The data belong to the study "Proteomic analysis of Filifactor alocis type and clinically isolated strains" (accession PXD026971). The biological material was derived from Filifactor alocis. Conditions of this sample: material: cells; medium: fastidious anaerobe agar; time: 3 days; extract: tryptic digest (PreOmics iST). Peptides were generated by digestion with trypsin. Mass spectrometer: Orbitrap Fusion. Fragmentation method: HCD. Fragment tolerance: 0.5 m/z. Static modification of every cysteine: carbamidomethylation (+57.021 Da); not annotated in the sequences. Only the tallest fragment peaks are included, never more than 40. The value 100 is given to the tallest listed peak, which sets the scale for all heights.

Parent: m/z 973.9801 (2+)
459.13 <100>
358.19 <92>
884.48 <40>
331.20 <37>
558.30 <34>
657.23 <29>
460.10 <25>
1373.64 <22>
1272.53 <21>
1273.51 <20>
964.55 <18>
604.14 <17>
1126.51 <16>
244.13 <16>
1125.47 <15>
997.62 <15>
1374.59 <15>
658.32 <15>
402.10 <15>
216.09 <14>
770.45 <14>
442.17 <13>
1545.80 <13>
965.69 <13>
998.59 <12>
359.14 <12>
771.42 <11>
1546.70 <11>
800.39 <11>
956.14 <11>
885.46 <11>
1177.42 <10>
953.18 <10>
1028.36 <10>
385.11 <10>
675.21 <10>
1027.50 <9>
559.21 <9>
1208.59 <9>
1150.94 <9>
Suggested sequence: TNDAGDTM[+15.9949]QLNLVVTPNK
Est. probability: 99%
PTMs: oxidation on M8 | Calculated mass: 1945.9415 Da | Mass error: +2.1 ppm | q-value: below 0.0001 | Protein: Copper amine oxidase domain protein (HMPREF0389_01546, D6GTV7) | Residues: 343-360 | Observed mass: 1945.946 Da | Stretches of unproven order: T1-N2, G5-D6, M8-Q9, L12-V13, V14-T15, P16-K18
Peak identities: {"459.13": "b5 or y4", "358.19": "y3", "884.48": "y8", "331.20": "b3", "558.30": "y5", "657.23": "b7-H2O", "1373.64": "y12", "1272.53": "b12-H2O or y11", "244.13": "y2-NH3", "997.62": "y9", "1374.59": "y12 isotope", "658.32": "b7-H2O isotope", "402.10": "b4", "216.09": "b2", "770.45": "y7", "442.17": "b5-NH3 or y4-NH3", "1545.80": "y14", "359.14": "y3 isotope", "1546.70": "y14 isotope", "885.46": "y8 isotope", "1177.42": "b11", "385.11": "b4-NH3", "675.21": "b7", "559.21": "y5 isotope"}